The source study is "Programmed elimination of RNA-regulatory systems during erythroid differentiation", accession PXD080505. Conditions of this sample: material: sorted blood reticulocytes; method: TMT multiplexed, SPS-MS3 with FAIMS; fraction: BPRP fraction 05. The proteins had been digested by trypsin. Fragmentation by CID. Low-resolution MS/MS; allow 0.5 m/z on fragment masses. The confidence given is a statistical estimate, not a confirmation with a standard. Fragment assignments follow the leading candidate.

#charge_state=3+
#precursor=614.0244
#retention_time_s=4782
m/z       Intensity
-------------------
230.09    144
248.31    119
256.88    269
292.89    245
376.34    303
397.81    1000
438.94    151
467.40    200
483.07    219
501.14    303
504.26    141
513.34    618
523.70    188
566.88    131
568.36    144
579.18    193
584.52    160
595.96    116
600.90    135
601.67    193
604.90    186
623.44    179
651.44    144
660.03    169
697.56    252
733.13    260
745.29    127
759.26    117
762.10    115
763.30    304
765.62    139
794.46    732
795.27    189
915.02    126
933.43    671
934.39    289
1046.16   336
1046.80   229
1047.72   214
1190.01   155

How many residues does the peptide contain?
12 amino acid residues.

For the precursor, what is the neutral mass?
Evaluating 3 × (m/z − 1.00728) gives 1839.051 Da.

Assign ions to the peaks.
y9^3 or y5^2 = 397.81, y5 = 794.46, b6 = 933.43, y2 = 513.34, b4 = 763.30, y1 = 376.34, b6 isotope = 934.39, b11^2 = 733.13, y4 = 697.56, y3^2 = 292.89, y7^2 = 483.07, b6^2 = 467.40, y5 isotope = 795.27, b7^2 = 523.70, y3 = 584.52, b5^2 = 438.94, y10-18^2 = 651.44, b4-18 = 745.29, y9^2 = 595.96

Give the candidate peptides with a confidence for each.
(+229.16)-C(+57.02)MELIGLPLAHK(+229.16)
Estimated probability: 0.99

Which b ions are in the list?
b4, b5, b6, b7 and b11.

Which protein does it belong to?
Rabenosyn-5 (Rbsn, Q80Y56, Mus musculus), residues 189 to 200.

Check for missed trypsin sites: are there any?
None were missed.

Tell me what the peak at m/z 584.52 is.
The ion observed at m/z 584.52 is y3. It represents the last 3 residues (AHK), charge 1+.